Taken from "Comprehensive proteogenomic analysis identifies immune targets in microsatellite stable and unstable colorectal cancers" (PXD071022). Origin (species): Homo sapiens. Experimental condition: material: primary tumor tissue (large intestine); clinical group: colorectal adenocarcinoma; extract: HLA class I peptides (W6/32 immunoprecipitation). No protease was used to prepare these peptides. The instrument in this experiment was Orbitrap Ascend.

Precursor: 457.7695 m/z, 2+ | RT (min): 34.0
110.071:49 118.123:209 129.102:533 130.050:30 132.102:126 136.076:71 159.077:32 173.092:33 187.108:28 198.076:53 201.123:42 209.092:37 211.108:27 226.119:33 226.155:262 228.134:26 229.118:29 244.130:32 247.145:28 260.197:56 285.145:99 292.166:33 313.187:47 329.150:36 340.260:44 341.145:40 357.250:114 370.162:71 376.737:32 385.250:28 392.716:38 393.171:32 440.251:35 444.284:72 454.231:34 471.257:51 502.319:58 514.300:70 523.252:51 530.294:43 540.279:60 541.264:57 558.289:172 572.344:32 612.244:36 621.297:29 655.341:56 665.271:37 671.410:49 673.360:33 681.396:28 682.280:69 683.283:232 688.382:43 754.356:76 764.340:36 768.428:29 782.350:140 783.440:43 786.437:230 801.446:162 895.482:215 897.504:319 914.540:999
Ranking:
- KDNISPKL (confidence 99%)
PTMs: none
Formula: C40H71N11O13
Calculated mass: 913.5233 Da
Precursor mass error: +1.3 ppm
Matched intensity: 23%
Backbone bonds with an ion: 6 of 7
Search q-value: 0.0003
Source protein: Eukaryotic translation initiation factor 4 gamma 2 (EIF4G2, P78344)
Location: 755-762
Neutral mass: 913.524 Da
Residues the ladder does not order: N3-I4
Peak assignments:
110.071 49 unknown
118.123 209 unknown
129.102 533 unknown
130.050 30 unknown
132.102 126 y(1)
136.076 71 unknown
159.077 32 unknown
173.092 33 unknown
187.108 28 unknown
198.076 53 unknown
201.123 42 unknown
209.092 37 unknown
211.108 27 unknown
226.119 33 b(2)-H2O
226.155 262 unknown
228.134 26 unknown
229.118 29 unknown
244.130 32 b(2)
247.145 28 unknown
260.197 56 y(2)
285.145 99 unknown
292.166 33 unknown
313.187 47 internal-SPK
329.150 36 unknown
340.260 44 unknown
341.145 40 b(3)-NH3
357.250 114 y(3)
370.162 71 unknown
376.737 32 unknown
385.250 28 unknown
392.716 38 unknown
393.171 32 unknown
440.251 35 unknown
444.284 72 y(4)
454.231 34 b(4)-NH3
471.257 51 b(4)
502.319 58 unknown
514.300 70 unknown
523.252 51 unknown
530.294 43 a(5)
540.279 60 b(5)-H2O
541.264 57 b(5)-NH3
558.289 172 b(5)
572.344 32 unknown
612.244 36 unknown
621.297 29 unknown
655.341 56 b(6)
665.271 37 unknown
671.410 49 y(6)
673.360 33 unknown
681.396 28 unknown
682.280 69 unknown
683.283 232 unknown
688.382 43 unknown
754.356 76 unknown
764.340 36 unknown
768.428 29 y(7)-H2O
782.350 140 unknown
783.440 43 b(7)
786.437 230 y(7)
801.446 162 unknown
895.482 215 unknown
897.504 319 unknown
914.540 999 unknown